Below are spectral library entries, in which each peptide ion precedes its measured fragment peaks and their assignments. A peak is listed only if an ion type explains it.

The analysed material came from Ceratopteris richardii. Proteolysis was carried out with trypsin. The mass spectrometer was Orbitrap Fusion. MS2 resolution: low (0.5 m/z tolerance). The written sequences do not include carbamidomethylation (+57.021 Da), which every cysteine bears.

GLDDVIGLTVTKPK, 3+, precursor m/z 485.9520
    171.0 | 3 b2
    479.0 | 6 y9 2+
    572.4 | 3 y5
    586.0 | 7 y11 2+
    643.5 | 100 y12 2+
Probability: 0.99

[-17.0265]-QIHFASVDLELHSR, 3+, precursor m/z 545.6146
    362.2 | 33 b3
    399.3 | 62 y3
    435.2 | 24 y7 2+
    471.1 | 78 y12 3+
    489.2 | 30 b9-NH3 2+ or b9-H2O 2+
    509.1 | 34 b4
    512.3 | 100 y4
    528.3 | 68 y9 2+
    539.6 | 36 prec-H2O 3+
    564.1 | 68 y10 2+
    637.4 | 90 y11 2+
    641.4 | 61 y5
    687.7 | 34 b12 2+
    881.4 | 90 b8
    882.4 | 40 b8 M+1
Probability: 0.99